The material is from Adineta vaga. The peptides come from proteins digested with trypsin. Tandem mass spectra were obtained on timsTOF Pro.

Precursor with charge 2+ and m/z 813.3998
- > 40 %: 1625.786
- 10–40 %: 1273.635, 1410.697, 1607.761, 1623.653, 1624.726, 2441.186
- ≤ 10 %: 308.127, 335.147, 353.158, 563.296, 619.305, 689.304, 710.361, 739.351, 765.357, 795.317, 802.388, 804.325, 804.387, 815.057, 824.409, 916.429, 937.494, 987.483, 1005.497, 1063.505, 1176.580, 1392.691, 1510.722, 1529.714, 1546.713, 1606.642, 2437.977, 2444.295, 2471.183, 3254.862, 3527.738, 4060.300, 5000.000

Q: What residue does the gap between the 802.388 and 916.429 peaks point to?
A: Observed 114.041, residue mass 114.043, matched to asparagine (N).

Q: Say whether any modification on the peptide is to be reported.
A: Yes, the peptide bears carbamidomethylation on C12.

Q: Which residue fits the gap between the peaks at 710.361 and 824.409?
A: Gap of 114.048 observed, consistent with residue mass 114.043 for asparagine (N).

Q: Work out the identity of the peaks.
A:
- y6, 689.304
- y7, 802.388
- y8, 916.429
- y9, 1063.505
- y10, 1176.580
- y11, 1273.635
- y12, 1410.697
- b3, 353.158
- b5, 563.296
- b6, 710.361
- b7, 824.409
- b8, 937.494
- y12-H2O, 1392.691
- b3-H2O, 335.147
- p-H2O++, 804.387
- p, 1625.786

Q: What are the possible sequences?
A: NTHPLFNIGPEC(+57.02)AR [99%]

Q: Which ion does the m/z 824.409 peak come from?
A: Assignment for m/z 824.409: b7, i.e. the first 7 residues (NTHPLFN), charge 1+.

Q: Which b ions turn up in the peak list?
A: b3, b5, b6, b7 and b8.

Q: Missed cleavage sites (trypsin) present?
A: No site was missed.